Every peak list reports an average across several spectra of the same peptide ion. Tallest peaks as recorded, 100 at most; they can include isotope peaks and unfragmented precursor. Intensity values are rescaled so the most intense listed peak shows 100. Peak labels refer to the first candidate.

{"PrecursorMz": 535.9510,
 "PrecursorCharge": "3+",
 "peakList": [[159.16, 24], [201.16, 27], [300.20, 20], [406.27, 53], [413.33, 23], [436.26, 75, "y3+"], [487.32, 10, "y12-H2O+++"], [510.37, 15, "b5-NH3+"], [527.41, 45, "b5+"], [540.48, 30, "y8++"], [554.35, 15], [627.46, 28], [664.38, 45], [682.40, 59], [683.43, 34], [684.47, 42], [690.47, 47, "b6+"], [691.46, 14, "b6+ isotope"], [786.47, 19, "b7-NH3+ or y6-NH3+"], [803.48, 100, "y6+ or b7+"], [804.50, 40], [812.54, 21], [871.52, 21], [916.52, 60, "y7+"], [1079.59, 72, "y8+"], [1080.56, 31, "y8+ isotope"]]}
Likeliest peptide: KGEVIYLETHFNR
Assignment confidence: 90%
Intensity explained: 53%; Order not shown by the fragments: K1-I5, L7-H10, F11-R13

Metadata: The biological material was derived from Zea mays. Dissociation method: HCD. Fragment tolerance: 0.5 m/z.